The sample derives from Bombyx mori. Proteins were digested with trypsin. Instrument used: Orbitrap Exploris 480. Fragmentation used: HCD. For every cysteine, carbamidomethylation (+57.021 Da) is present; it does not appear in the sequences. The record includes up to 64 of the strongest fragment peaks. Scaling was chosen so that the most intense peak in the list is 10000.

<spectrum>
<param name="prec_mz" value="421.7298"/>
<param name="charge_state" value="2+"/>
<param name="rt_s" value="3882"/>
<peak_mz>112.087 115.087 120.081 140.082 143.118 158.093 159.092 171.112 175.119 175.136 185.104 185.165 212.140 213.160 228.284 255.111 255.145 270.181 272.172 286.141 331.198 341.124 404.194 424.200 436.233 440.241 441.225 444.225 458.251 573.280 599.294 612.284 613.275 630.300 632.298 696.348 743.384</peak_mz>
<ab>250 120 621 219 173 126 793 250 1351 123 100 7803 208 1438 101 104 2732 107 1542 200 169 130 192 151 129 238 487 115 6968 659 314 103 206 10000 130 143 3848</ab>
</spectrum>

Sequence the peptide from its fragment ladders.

In neutral form, the 2+ precursor at m/z 421.7298 has a mass of 841.445 Da.

y ladder, starting at 19.018 for water plus a proton, read from the C-terminus:
y1 175.119: +156.101 = R
y2 272.172: +97.053 = P
y3 458.251: +186.079 = W
y4 573.280: +115.029 = D
y5 630.300: +57.020 = G
y6 743.384: +113.084 = L/I
Subtract the last y ion from the whole peptide (MH+): 99.07 = V

b series, N-terminal residue first, counted from a proton (1.007):
b2 213.160: +212.153 = maybe L/I + V; order not shown
b3 270.181: +57.021 = G

The match is the peptide VLGDWPR. Its calculated mass is 841.445 Da. The masses do not tell L from I, so that choice is not read from the ladders.

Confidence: high, 99%
Identified fragments: 112.087 is immonium R-NH3, 143.118 is LG-CO internal, 158.093 is y1-NH3, 159.092 is immonium W, 171.112 is LG internal, 175.119 is y1, 185.165 is a2, 213.160 is b2, 255.145 is y2-NH3, 270.181 is b3, 272.172 is y2, 286.141 is LGD internal, 440.241 is y3-H2O, 441.225 is y3-NH3, 458.251 is y3, 573.280 is y4, 612.284 is y5-H2O, 613.275 is y5-NH3, 630.300 is y5, 743.384 is y6